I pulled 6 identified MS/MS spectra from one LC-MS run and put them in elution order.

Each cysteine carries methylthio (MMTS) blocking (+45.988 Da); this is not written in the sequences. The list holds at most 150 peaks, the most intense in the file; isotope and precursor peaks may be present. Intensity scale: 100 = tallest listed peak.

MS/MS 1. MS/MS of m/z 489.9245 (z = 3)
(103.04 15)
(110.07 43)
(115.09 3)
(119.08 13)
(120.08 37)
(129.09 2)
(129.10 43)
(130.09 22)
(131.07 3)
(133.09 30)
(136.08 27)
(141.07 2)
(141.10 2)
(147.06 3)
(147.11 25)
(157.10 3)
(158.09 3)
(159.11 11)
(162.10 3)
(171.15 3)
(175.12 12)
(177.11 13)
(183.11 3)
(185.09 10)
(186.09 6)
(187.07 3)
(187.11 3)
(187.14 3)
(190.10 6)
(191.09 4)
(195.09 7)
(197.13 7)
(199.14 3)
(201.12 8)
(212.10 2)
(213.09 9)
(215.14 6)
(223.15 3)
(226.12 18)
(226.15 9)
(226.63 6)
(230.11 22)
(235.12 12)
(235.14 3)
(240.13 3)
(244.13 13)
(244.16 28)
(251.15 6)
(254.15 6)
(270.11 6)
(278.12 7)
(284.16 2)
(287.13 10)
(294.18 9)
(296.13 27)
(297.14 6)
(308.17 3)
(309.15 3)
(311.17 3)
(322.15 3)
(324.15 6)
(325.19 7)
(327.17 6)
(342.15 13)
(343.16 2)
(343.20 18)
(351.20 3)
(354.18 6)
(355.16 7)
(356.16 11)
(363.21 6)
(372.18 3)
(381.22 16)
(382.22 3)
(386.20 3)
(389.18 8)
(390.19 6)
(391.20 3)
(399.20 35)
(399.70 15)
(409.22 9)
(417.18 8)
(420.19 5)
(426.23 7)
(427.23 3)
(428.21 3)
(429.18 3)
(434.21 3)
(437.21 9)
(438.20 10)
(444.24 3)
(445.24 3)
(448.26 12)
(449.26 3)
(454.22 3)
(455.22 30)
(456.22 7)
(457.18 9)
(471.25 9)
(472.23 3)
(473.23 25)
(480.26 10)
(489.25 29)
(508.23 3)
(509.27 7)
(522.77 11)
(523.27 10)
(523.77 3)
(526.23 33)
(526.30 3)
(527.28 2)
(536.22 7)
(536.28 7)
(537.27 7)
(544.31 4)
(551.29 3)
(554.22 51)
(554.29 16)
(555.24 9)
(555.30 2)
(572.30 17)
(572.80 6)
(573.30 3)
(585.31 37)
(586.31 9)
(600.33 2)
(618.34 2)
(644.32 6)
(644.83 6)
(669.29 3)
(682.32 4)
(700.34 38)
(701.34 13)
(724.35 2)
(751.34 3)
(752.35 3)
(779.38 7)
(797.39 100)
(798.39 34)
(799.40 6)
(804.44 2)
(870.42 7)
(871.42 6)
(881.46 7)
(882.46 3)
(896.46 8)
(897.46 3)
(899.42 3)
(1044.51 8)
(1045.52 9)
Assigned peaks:
| m/z | ion |
|---|---|
| 147.11 | y1 +K |
| 244.16 | y2 +P |
| 381.22 | y3 +H |
| 585.31 | y5 +GF |
| 700.34 | y6 +D |
| 797.39 | y7 +P |
| 399.20 | y7²⁺ |
| 896.46 | y8 +V |
| 230.11 | b2 +TQ |
| 287.13 | b3 +G |
| 473.23 | b5 +SV |
| 572.30 | b6 +V |
| 129.10 | y1-H2O |
| 130.09 | y1-NH3 |
| 226.15 | y2-H2O |
| 363.21 | y3-H2O |
| 682.32 | y6-H2O |
| 779.38 | y7-H2O |
| 390.19 | y7-H2O²⁺ |
| 212.10 | b2-H2O |
| 213.09 | b2-NH3 |
| 270.11 | b3-NH3 |
| 356.16 | b4-H2O |
| 455.22 | b5-H2O |
| 554.29 | b6-H2O |
| 445.24 | a5 |
| 544.31 | a6 |
| 158.09 | internal-QG-CO |
| 159.11 | internal-SV-CO |
| 171.15 | internal-VV-CO |
| 186.09 | internal-QG |
| 187.11 | internal-SV |
| 197.13 | internal-VP |
| 199.14 | internal-VV |
| 226.12 | internal-GSV-H2O |
| 235.12 | internal-HP |
| 244.13 | internal-GSV |
| 342.15 | internal-GFH |
| 343.20 | internal-GSVV |
| 372.18 | internal-QGSV |
| 417.18 | internal-PDGF |
| 457.18 | internal-DGFH |
| 110.07 | imm. H |
| 120.08 | imm. F |
| 343.16 | internal-GFH M+1 |
| 382.22 | y3 M+1 |
| 399.70 | y7²⁺ M+1 |
| 555.30 | b6-H2O M+1 |
| 586.31 | y5 M+1 |
| 701.34 | y6 M+1 |
| 798.39 | y7 M+1 |
| 799.40 | y7 M+2 |
| 897.46 | y8 M+1 |
Peptide: TQGSVVVPDGFHPK (0.99)

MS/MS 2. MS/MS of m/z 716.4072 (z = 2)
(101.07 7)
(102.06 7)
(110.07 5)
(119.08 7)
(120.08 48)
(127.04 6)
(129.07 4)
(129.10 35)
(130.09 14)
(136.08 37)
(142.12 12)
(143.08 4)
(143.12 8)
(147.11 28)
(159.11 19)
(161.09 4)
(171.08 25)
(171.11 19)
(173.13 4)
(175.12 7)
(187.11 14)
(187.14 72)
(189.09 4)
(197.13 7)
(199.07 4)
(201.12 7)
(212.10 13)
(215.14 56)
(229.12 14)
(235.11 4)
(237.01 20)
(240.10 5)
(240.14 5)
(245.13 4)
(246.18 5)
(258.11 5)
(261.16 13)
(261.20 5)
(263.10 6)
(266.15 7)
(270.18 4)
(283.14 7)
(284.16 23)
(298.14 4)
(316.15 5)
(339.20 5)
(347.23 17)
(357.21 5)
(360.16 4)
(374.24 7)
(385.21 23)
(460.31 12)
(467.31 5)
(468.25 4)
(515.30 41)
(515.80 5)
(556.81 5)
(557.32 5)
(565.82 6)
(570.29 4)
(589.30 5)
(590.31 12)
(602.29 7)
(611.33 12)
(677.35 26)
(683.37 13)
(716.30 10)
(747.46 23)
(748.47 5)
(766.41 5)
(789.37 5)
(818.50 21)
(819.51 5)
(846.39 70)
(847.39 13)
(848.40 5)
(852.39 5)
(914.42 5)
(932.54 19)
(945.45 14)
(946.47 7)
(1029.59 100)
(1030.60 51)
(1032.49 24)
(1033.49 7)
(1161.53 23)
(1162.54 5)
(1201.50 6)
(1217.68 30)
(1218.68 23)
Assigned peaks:
| m/z | ion |
|---|---|
| 147.11 | y1 +K |
| 246.18 | y2 +V |
| 347.23 | y3 +T |
| 460.31 | y4 +I |
| 747.46 | y7 +STV |
| 374.24 | y7²⁺ |
| 818.50 | y8 +A |
| 932.54 | y9 +N |
| 1029.59 | y10 +P |
| 515.30 | y10²⁺ |
| 565.82 | y11²⁺ +T |
| 1217.68 | y12 +S |
| 215.14 | b2 +IT |
| 129.10 | y1-H2O |
| 130.09 | y1-NH3 |
| 556.81 | y11-H2O²⁺ |
| 197.13 | b2-H2O |
| 284.16 | b3-H2O |
| 385.21 | b4-H2O |
| 187.14 | a2 |
| 161.09 | internal-TS-CO |
| 171.08 | internal-TS-H2O |
| 173.13 | internal-TV-CO |
| 189.09 | internal-TS |
| 201.12 | internal-TV |
| 212.10 | internal-PN |
| 283.14 | internal-PNA |
| 515.80 | y10²⁺ M+1 |
| 557.32 | y11-H2O²⁺ M+1 |
| 748.47 | y7 M+1 |
| 819.51 | y8 M+1 |
| 1030.60 | y10 M+1 |
| 1218.68 | y12 M+1 |
Peptide: ITSTPNASTVITVK (0.99)

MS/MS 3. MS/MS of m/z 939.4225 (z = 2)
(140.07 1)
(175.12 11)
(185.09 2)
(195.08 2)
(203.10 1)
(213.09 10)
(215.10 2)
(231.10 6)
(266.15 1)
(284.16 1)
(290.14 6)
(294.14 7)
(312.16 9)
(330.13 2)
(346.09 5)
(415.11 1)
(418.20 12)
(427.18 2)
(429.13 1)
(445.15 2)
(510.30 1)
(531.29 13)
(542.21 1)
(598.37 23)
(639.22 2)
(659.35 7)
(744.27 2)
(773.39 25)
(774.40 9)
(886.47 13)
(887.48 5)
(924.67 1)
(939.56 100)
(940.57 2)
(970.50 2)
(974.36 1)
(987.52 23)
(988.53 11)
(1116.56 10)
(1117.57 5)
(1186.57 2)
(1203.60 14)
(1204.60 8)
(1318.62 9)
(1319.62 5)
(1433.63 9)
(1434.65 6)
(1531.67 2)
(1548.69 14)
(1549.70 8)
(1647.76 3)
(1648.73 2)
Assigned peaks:
| m/z | ion |
|---|---|
| 175.12 | y1 +R |
| 290.14 | y2 +D |
| 418.20 | y3 +Q |
| 531.29 | y4 +L |
| 659.35 | y5 +Q |
| 773.39 | y6 +N |
| 886.47 | y7 +L |
| 987.52 | y8 +T |
| 1116.56 | y9 +E |
| 1203.60 | y10 +S |
| 1318.62 | y11 +D |
| 1548.69 | y13 +DD |
| 1647.76 | y14 +V |
| 231.10 | b2 +ET |
| 970.50 | y8-NH3 |
| 1186.57 | y10-NH3 |
| 213.09 | b2-H2O |
| 312.16 | b3-H2O |
| 427.18 | b4-H2O |
| 542.21 | b5-H2O |
| 744.27 | b7-H2O |
| 974.36 | b9-H2O |
| 203.10 | a2 |
| 215.10 | internal-VD |
| 330.13 | internal-VDD |
| 346.09 | internal-DDD |
| 445.15 | internal-VDDD |
| 774.40 | y6 M+1 |
| 887.48 | y7 M+1 |
| 988.53 | y8 M+1 |
| 1117.57 | y9 M+1 |
| 1204.60 | y10 M+1 |
| 1319.62 | y11 M+1 |
Peptide: ETVDDDSETLNQLQDR (0.99)

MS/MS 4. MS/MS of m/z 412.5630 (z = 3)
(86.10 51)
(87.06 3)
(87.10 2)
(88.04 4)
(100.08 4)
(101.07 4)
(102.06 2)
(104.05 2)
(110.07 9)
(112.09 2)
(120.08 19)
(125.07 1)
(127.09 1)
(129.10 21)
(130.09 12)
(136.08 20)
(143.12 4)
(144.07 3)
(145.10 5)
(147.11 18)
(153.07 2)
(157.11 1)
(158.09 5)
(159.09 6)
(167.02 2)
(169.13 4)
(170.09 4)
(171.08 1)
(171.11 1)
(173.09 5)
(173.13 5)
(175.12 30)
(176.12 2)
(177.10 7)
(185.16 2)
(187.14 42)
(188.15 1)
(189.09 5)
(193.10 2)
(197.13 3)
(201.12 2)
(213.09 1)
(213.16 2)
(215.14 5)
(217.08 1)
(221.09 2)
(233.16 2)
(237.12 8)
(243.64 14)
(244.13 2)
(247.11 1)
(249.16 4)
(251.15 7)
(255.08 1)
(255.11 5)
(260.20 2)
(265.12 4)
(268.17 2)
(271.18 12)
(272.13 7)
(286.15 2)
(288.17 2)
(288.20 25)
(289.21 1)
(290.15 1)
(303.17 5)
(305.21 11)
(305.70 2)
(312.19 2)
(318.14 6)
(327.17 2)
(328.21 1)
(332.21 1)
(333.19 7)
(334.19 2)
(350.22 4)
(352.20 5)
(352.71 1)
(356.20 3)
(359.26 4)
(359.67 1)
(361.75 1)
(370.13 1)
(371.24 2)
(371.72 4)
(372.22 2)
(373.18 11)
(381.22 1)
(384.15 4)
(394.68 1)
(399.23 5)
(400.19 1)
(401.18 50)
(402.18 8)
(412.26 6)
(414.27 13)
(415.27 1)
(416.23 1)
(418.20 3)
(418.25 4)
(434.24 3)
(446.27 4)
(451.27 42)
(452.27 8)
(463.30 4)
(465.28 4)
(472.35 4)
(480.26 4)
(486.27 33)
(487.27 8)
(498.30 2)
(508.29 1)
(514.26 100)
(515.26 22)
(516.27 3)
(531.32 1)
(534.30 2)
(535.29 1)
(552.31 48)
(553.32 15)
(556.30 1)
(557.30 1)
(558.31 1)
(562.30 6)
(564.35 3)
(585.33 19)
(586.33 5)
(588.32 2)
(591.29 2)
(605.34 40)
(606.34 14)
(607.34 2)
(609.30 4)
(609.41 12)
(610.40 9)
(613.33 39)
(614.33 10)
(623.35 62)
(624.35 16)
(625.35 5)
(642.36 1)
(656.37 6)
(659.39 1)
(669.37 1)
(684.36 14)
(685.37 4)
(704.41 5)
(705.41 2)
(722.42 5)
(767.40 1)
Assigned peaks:
| m/z | ion |
|---|---|
| 175.12 | y1 +R |
| 288.20 | y2 +L |
| 451.27 | y3 +Y |
| 552.31 | y4 +T |
| 623.35 | y5 +A |
| 722.42 | y6 +V |
| 272.13 | b2 +DR |
| 401.18 | b3 +E |
| 514.26 | b4 +I |
| 613.33 | b5 +V |
| 684.36 | b6 +A |
| 157.11 | y1-H2O |
| 158.09 | y1-NH3 |
| 271.18 | y2-NH3 |
| 434.24 | y3-NH3 |
| 534.30 | y4-H2O |
| 535.29 | y4-NH3 |
| 605.34 | y5-H2O |
| 303.17 | y5-H2O²⁺ |
| 704.41 | y6-H2O |
| 352.71 | y6-H2O²⁺ |
| 255.11 | b2-NH3 |
| 384.15 | b3-NH3 |
| 767.40 | b7-H2O |
| 88.04 | a1 |
| 373.18 | a3 |
| 486.27 | a4 |
| 585.33 | a5 |
| 656.37 | a6 |
| 143.12 | internal-VA-CO |
| 145.10 | internal-AT-CO |
| 171.11 | internal-VA |
| 173.09 | internal-AT |
| 185.16 | internal-IV-CO |
| 213.16 | internal-IV |
| 237.12 | internal-TY-CO |
| 247.11 | internal-TY-H2O |
| 265.12 | internal-TY |
| 286.15 | internal-RE |
| 381.22 | internal-REI-H2O |
| 399.23 | internal-REI |
| 498.30 | internal-REIV |
| 86.10 | imm. L/I |
| 102.06 | imm. E |
| 112.09 | imm. R-NH3 |
| 136.08 | imm. Y |
| 87.10 | imm. L/I M+1 |
| 176.12 | y1 M+1 |
| 289.21 | y2 M+1 |
| 402.18 | b3 M+1 |
| 452.27 | y3 M+1 |
| 487.27 | a4 M+1 |
| 515.26 | b4 M+1 |
| 516.27 | b4 M+2 |
| 553.32 | y4 M+1 |
| 586.33 | a5 M+1 |
| 606.34 | y5-H2O M+1 |
| 607.34 | y5-H2O M+2 |
| 614.33 | b5 M+1 |
| 624.35 | y5 M+1 |
| 625.35 | y5 M+2 |
| 685.37 | b6 M+1 |
| 705.41 | y6-H2O M+1 |
Peptide: DREIVATYLR (0.99)

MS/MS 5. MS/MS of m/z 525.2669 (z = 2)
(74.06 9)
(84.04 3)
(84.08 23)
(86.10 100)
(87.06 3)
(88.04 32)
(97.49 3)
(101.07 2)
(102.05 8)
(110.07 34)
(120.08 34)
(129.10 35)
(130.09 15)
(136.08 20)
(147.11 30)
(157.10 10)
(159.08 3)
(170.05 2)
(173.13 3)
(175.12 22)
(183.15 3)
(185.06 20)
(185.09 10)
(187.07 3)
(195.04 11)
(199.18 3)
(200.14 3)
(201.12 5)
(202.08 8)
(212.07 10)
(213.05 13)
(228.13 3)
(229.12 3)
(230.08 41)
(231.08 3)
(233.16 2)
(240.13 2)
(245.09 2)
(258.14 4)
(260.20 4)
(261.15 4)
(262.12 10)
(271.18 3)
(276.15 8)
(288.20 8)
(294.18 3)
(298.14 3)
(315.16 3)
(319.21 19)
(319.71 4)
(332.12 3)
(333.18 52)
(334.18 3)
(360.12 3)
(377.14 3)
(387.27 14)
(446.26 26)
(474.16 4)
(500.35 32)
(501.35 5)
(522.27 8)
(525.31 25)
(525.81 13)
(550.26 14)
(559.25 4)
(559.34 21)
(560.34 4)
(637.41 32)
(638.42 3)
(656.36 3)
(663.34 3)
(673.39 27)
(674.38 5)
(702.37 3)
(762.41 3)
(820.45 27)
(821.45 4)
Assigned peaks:
| m/z | ion |
|---|---|
| 147.11 | y1 +K |
| 276.15 | y2 +E |
| 333.18 | y3 +G |
| 446.26 | y4 +L |
| 559.34 | y5 +L |
| 673.39 | y6 +N |
| 820.45 | y7 +F |
| 230.08 | b2 +DN |
| 377.14 | b3 +F |
| 129.10 | y1-H2O |
| 130.09 | y1-NH3 |
| 258.14 | y2-H2O |
| 315.16 | y3-H2O |
| 656.36 | y6-NH3 |
| 212.07 | b2-H2O |
| 213.05 | b2-NH3 |
| 360.12 | b3-NH3 |
| 474.16 | b4-NH3 |
| 88.04 | a1 |
| 202.08 | a2 |
| 159.08 | internal-GE-CO |
| 187.07 | internal-GE |
| 200.14 | internal-NL-CO |
| 228.13 | internal-NL |
| 262.12 | internal-NF |
| 84.04 | imm. E-H2O |
| 84.08 | imm. K-NH3 |
| 86.10 | imm. L/I |
| 87.06 | imm. N |
| 102.05 | imm. E |
| 120.08 | imm. F |
| 231.08 | b2 M+1 |
| 334.18 | y3 M+1 |
| 560.34 | y5 M+1 |
| 821.45 | y7 M+1 |
Peptide: DNFNLLGEK (0.99)

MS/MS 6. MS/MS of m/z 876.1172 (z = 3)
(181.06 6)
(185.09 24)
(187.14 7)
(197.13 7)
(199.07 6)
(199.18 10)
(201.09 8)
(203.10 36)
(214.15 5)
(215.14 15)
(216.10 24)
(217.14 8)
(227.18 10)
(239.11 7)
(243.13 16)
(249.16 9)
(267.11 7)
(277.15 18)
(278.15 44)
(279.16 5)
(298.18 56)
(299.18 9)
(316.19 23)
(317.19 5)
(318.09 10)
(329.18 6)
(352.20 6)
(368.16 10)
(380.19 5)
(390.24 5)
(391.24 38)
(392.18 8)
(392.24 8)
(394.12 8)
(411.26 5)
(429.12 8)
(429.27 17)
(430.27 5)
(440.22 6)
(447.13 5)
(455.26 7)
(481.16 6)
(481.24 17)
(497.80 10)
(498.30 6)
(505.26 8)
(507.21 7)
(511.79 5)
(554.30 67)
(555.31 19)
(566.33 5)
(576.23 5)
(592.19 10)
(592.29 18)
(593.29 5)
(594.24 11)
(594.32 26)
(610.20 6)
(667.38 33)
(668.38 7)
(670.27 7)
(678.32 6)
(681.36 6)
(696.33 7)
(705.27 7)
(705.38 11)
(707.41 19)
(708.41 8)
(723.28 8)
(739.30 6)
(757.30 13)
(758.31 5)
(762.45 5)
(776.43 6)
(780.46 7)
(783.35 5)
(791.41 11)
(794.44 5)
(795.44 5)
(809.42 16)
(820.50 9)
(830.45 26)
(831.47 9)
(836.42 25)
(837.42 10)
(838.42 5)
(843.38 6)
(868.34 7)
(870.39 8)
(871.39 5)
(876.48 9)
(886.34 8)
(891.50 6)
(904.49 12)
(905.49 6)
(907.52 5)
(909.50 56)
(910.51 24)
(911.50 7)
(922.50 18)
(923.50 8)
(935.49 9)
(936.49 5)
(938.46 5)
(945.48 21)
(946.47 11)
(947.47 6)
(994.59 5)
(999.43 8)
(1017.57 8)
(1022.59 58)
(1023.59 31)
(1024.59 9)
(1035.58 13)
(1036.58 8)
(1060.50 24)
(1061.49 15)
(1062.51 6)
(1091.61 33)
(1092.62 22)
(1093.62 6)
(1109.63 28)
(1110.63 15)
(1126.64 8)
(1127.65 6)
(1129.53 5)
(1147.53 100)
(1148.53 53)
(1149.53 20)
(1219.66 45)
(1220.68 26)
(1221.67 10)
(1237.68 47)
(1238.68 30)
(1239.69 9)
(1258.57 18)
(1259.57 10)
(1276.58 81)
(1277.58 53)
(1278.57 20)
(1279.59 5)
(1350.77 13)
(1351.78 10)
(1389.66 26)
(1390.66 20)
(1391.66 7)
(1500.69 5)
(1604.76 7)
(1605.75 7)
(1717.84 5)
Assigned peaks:
| m/z | ion |
|---|---|
| 278.15 | y2 +MK |
| 391.24 | y3 +L |
| 554.30 | y4 +Y |
| 667.38 | y5 +L |
| 830.45 | y6 +Y |
| 945.48 | y7 +D |
| 1060.50 | y8 +D |
| 1147.53 | y9 +S |
| 1276.58 | y10 +E |
| 1389.66 | y11 +I |
| 1604.76 | y13 +SQ |
| 1717.84 | y14 +L |
| 203.10 | b2 +TT |
| 316.19 | b3 +I |
| 429.27 | b4 +I |
| 780.46 | b7 +LTH |
| 909.50 | b8 +E |
| 455.26 | b8²⁺ |
| 1022.59 | b9 +L |
| 511.79 | b9²⁺ |
| 1109.63 | b10 +S |
| 1237.68 | b11 +Q |
| 1350.77 | b12 +I |
| 1129.53 | y9-H2O |
| 1258.57 | y10-H2O |
| 1500.69 | y12-NH3 |
| 185.09 | b2-H2O |
| 298.18 | b3-H2O |
| 411.26 | b4-H2O |
| 762.45 | b7-H2O |
| 891.50 | b8-H2O |
| 1091.61 | b10-H2O |
| 1219.66 | b11-H2O |
| 187.14 | internal-TI-CO |
| 197.13 | internal-TI-H2O |
| 199.18 | internal-II-CO |
| 215.14 | internal-TI |
| 216.10 | internal-SQ |
| 227.18 | internal-II |
| 239.11 | internal-TH |
| 243.13 | internal-EL |
| 249.16 | internal-YL-CO |
| 267.11 | internal-HE |
| 277.15 | internal-YL |
| 318.09 | internal-SDD |
| 329.18 | internal-LSQ |
| 352.20 | internal-LTH |
| 368.16 | internal-THE |
| 380.19 | internal-HEL |
| 390.24 | internal-LYL |
| 392.18 | internal-DYL |
| 394.12 | internal-DDY |
| 440.22 | internal-YLY |
| 447.13 | internal-ESDD |
| 481.16 | internal-SDDY |
| 481.24 | internal-LTHE |
| 507.21 | internal-DDYL |
| 279.16 | y2 M+1 |
| 299.18 | b3-H2O M+1 |
| 317.19 | b3 M+1 |
| 392.24 | y3 M+1 |
| 430.27 | b4 M+1 |
| 668.38 | y5 M+1 |
| 910.51 | b8 M+1 |
| 911.50 | b8 M+2 |
| 946.47 | y7 M+1 |
| 947.47 | y7 M+2 |
| 1023.59 | b9 M+1 |
| 1024.59 | b9 M+2 |
| 1061.49 | y8 M+1 |
| 1092.62 | b10-H2O M+1 |
| 1093.62 | b10-H2O M+2 |
| 1110.63 | b10 M+1 |
| 1148.53 | y9 M+1 |
| 1149.53 | y9 M+2 |
| 1220.68 | b11-H2O M+1 |
| 1221.67 | b11-H2O M+2 |
| 1238.68 | b11 M+1 |
| 1239.69 | b11 M+2 |
| 1259.57 | y10-H2O M+1 |
| 1277.58 | y10 M+1 |
| 1278.57 | y10 M+2 |
| 1351.78 | b12 M+1 |
| 1390.66 | y11 M+1 |
| 1391.66 | y11 M+2 |
| 1605.75 | y13 M+1 |
Peptide: TTIILTHELSQIESDDYLYLMK (0.99)

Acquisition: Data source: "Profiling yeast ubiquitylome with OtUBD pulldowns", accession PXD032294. The specimen is from Saccharomyces cerevisiae. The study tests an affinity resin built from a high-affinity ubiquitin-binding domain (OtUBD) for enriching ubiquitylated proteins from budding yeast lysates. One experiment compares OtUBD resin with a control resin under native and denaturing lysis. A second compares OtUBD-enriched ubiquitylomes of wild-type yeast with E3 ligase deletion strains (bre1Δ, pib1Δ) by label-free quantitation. Experimental condition: material: whole cell lysate, affinity pulldown eluate; medium: YPD; time: mid-exponential phase. The peptides come from proteins digested with trypsin. Spectra from Q Exactive.